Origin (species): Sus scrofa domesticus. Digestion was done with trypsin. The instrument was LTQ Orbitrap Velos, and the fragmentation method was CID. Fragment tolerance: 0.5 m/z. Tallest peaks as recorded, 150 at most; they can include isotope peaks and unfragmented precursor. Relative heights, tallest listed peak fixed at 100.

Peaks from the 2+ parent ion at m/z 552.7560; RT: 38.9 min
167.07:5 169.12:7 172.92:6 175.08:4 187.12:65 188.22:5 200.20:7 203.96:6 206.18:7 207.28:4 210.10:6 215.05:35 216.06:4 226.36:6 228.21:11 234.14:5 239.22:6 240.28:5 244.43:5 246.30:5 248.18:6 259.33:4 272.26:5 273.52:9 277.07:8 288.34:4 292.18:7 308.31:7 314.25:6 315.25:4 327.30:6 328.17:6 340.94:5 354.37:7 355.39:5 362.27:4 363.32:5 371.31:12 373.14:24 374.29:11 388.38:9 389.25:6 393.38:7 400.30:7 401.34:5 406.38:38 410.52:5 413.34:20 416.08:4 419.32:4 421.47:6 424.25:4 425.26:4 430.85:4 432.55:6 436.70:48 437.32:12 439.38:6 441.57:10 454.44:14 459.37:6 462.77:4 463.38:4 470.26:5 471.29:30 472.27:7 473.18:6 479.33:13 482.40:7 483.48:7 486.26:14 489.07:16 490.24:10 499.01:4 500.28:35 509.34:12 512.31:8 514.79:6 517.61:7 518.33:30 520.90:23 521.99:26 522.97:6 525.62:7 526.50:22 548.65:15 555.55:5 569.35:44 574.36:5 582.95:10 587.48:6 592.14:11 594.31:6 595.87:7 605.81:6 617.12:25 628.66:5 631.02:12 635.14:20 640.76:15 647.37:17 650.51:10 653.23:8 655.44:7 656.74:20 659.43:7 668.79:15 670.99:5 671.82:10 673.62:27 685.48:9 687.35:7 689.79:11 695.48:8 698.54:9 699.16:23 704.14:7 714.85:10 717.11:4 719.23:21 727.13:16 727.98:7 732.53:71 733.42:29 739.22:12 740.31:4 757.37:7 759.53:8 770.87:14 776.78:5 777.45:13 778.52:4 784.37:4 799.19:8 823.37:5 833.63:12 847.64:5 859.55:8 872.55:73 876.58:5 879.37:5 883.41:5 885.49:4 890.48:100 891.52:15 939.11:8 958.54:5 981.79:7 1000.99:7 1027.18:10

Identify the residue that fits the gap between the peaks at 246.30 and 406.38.
Observed difference: 160.08. Matching residue: cysteine (C) with carbamidomethylation. Residue mass: 160.03.

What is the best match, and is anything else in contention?
DVGTYYC(+57.02)VK
Confidence: confident, 99%

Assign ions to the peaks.
- 187.12: a_2
- 215.05: b_2
- 228.21: y_2-H2O
- 246.30: y_2
- 272.26: b_3
- 373.14: b_4
- 406.38: y_3
- 518.33: b_5-H2O
- 569.35: y_4
- 699.16: b_6
- 732.53: y_5
- 733.42: y_5 isotope
- 833.63: y_6
- 859.55: b_7
- 890.48: y_7
- 891.52: y_7 isotope
- 958.54: b_8